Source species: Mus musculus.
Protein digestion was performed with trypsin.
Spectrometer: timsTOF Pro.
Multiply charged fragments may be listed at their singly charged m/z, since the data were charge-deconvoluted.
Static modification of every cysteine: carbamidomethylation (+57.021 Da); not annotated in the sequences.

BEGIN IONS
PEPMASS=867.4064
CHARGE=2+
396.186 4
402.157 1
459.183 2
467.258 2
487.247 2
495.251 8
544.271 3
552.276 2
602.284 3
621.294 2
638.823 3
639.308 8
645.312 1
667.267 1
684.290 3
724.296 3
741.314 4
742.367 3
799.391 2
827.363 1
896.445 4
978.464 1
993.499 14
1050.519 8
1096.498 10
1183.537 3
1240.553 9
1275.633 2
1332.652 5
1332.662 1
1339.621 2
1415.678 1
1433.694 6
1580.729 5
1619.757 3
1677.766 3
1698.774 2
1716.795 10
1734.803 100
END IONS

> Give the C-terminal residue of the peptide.
K, lysine.

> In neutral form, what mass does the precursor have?
1732.798 Da; that is (m/z − 1.00728) times 2.

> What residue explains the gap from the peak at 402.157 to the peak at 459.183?
Taking the difference yields 57.026, in agreement with glycine (G), residue mass 57.021.

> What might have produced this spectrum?
NGETGPQGPPGPTGPAGDK 99%

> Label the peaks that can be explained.
ion	m/z
y5	487.247
y6 +G	544.271
y7 +T	645.312
y8 +P	742.367
y9 +G	799.391
y10 +P	896.445
y11 +P	993.499
y12 +G	1050.519
y14 +PQ	1275.633
y15 +G	1332.652
y16 +T	1433.694
y18 +GE	1619.757
b4	402.157
b5 +G	459.183
b7 +PQ	684.290
b8 +G	741.314
b7-NH3	667.267
b8-NH3	724.296

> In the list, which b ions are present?
b4, b5, b7 and b8.

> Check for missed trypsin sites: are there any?
No site was missed.

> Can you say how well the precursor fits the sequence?
Calculated m/z 867.4081 implies an error of -2.0 ppm.

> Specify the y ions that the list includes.
y5, y6, y7, y8, y9, y10, y11, y12, y14, y15, y16 and y18.